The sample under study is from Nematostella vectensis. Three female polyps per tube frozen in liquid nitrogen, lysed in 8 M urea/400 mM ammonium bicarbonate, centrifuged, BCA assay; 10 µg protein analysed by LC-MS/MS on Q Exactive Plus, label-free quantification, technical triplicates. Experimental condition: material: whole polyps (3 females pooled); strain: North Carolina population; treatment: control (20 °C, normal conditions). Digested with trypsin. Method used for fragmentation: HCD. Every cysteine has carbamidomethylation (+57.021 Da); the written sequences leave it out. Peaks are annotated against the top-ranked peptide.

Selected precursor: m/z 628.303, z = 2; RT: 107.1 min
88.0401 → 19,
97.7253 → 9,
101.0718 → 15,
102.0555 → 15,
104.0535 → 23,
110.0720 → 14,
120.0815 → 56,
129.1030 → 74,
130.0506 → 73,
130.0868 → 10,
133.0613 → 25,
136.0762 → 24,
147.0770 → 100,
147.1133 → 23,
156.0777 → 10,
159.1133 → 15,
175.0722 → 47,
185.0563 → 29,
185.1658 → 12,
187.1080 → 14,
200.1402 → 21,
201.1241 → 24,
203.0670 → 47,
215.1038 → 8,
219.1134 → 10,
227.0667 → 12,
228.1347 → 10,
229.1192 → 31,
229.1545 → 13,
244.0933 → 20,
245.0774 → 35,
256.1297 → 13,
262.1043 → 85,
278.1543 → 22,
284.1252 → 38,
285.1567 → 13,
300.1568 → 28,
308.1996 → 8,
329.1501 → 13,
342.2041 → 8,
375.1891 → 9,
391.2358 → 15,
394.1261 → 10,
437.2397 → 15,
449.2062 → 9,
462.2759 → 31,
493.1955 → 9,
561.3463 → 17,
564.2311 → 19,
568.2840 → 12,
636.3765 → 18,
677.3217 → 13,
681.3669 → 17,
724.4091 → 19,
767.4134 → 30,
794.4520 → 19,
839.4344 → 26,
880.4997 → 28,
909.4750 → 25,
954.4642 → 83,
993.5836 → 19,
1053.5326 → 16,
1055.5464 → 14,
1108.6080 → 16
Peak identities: 147.1133: y1; 278.1543: y2; 391.2358: y3; 462.2759: y4; 561.3463: y5; 724.4091: y6; 839.4344: y7; 954.4642: y8; 1053.5326: y9; 203.0670: b2; 129.1030: y1-H2O; 130.0868: y1-NH3; 185.0563: b2-H2O; 284.1252: b3-H2O; 88.0401: a1; 175.0722: a2; 394.1261: int DDY; 449.2062: int DYVA; 493.1955: int VDDY; 104.0535: Imm-M; 136.0762: Imm-Y
Peptide call: DSVDDYVALMK
Match confidence: 99%
Next best: none
Formula: C54H86N12O20S; Monoisotopic mass: 1254.5802 Da; Bond coverage: 9 of 10; Source protein: phosphoglucomutase (alpha-D-glucose-1,6-bisphosphate-dependent) (NEMVEDRAFT_v1g235307, A7SDH5); Neutral mass: 1254.591 Da